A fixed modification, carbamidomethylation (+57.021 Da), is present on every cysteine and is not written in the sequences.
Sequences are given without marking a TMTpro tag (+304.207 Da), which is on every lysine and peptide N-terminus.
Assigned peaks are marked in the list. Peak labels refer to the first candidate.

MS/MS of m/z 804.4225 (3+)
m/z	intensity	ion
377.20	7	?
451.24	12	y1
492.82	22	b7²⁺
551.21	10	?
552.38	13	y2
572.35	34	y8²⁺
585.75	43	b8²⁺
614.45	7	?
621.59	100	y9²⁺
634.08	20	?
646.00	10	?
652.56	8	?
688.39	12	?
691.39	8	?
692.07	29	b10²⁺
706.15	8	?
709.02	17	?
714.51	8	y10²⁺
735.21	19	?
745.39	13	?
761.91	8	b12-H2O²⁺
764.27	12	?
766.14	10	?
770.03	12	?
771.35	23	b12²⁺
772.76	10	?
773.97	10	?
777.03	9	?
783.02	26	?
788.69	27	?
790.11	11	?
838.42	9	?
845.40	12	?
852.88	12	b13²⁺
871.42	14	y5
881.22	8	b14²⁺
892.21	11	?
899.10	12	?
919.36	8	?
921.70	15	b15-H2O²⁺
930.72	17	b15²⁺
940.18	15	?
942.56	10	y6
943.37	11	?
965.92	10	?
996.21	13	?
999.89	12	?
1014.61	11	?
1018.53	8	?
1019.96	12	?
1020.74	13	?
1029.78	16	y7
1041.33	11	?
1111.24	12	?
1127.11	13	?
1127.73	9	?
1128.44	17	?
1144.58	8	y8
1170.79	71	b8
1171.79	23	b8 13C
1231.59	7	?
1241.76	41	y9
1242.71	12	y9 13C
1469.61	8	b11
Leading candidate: GVHAEEGWPN[Deamidated]SAYGVTK
Match probability: 0.98
Elemental formula: C96[13C]14H165N23[15N]4O33
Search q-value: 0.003
Species: Mus musculus
Observed mass: 2410.246 Da
Order taken from the database: G1-G7

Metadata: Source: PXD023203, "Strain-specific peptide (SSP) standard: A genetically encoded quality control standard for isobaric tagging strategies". The sample material stems from Mus musculus. The sample: material: liver; mixed channels: liver from 8 mouse strains (129S1/SvImJ, A/J, C57BL/6J, CAST/EiJ, NOD/ShiLtJ, NZO/HlLtJ, PWK/PhJ, WSB/EiJ). Peptides were produced with trypsin as the protease. Fragment spectra were generated by CID and measured on Orbitrap Eclipse. Fragment masses are of low resolution, good to about 0.5 m/z.